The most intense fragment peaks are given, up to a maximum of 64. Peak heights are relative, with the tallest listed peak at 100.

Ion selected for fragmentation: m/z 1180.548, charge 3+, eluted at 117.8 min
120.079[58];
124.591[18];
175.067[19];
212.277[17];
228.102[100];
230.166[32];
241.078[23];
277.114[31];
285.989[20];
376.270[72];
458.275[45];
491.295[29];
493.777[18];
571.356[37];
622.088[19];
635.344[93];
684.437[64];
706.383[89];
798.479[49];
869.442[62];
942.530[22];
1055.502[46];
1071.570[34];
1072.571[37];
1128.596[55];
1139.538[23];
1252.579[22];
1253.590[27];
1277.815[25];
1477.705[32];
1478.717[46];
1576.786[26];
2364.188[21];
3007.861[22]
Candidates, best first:
1. (+229.16)-LDLLNSGEGFSDVFEEEINM(+15.99)GEYAGSDK(+229.16) [99%]
Modifications: a TMT 6/10/11-plex tag on the N-terminus, oxidation on M20 and a TMT 6/10/11-plex tag on K28 | Molecular formula: C148[13C]8H237N33[15N]2O56S | Bond coverage: 15 of 27 | Protein's organism: Mus musculus | Measured neutral mass: 3538.622 Da | Stretches of unproven order: L1-D2, S6-G7, F10-D12, F14-M20, G21-E22, G25-S26
Matched peaks:
immonium F	120.079
whole tag	230.166
FE internal	277.114
y1	376.270
b2	458.275
y2	491.295
b3	571.356
y4	635.344
b4	684.437
y5	706.383
b5	798.479
y6	869.442
b7	942.530
y8	1055.502
b8	1071.570
b8 isotope	1072.571
b9	1128.596
y10-CH4SO	1252.579
y10-CH4SO isotope	1253.590
b12	1477.705
b12 isotope	1478.717
b13	1576.786

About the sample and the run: The sample is from Mus musculus. Recorded for this sample: run type: fraction series; material: striatum; mixed conditions: vehicle + L-dopa and sitagliptin + L-dopa; fraction: fraction 11. The peptides come from proteins digested with trypsin. Instrument = Orbitrap Exploris 240; fragmentation = HCD.